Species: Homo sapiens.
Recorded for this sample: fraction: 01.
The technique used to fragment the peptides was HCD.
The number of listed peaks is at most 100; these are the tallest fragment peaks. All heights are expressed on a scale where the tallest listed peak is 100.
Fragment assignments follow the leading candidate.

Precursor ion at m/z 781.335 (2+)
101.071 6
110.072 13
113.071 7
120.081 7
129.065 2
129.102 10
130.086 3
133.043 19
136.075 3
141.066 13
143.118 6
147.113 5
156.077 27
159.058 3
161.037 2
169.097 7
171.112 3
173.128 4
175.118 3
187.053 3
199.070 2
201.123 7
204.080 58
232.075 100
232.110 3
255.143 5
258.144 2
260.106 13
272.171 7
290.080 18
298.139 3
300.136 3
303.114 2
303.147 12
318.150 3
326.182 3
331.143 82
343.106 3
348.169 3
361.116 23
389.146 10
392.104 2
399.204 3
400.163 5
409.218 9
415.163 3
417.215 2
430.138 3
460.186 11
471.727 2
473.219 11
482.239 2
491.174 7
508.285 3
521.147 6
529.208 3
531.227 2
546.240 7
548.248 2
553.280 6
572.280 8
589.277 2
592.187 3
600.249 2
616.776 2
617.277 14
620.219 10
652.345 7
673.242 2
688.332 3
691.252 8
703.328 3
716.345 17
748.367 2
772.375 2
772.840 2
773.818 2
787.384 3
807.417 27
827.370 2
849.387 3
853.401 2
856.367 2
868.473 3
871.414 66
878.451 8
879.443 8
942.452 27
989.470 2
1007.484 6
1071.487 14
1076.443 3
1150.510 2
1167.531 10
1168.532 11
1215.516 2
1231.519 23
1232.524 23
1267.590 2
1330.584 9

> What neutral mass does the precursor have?
With 1.00728 as the proton mass, (m/z − 1.00728) × 2 = 1560.655 Da.

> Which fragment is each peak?
y1 (156.08); y2 (255.14); y3 (326.18); y4 (473.22); y5 (572.28); y6 (703.33); y8 (871.41); y9 (942.45); y9++ (471.73); y10 (1071.49); y11 (1231.52); y12 (1330.58); b2 (232.08); b3 (331.14); b4 (491.17); b5 (620.22); b6 (691.25); y4-CH4SO (409.22); y5-CH4SO (508.29); y8-CH4SO (807.42); y9-CH4SO (878.45); y11-CH4SO (1167.53); b6-H2O (673.24); a1 (133.04); a2 (204.08); a3 (303.15); int AV-CO (143.12); int AP (169.10); int AV (171.11); int VC[Carbamidomethyl]-CO (232.11); int VC[Carbamidomethyl] (260.11); int C[Carbamidomethyl]E (290.08); int EAP (298.14); int PAM (300.14); int VM[Oxidation]A (318.15); int C[Carbamidomethyl]EA-H2O (343.11); int C[Carbamidomethyl]EA (361.12); int VC[Carbamidomethyl]E (389.15); int PAMV (399.20); int VM[Oxidation]AV (417.22); int AVC[Carbamidomethyl]E (460.19); int PAMVM[Oxidation] (546.24); int PAMVM[Oxidation]A (617.28); imm H (110.07); y11-CH4SO iso1 (1168.53); y11 iso1 (1232.52)

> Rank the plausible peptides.
C[Carbamidomethyl]AVC[Carbamidomethyl]EAPAMVM[Oxidation]AVH
Probability correct: 0.99
Next best: none in contention

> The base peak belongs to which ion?
m/z 232.075 = b2; the first 2 residues (CA), charge 1+.

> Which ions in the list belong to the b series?
b2, b3, b4, b5 and b6.

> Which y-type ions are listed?
y1, y2, y3, y4, y5, y6, y8, y9, y10, y11 and y12.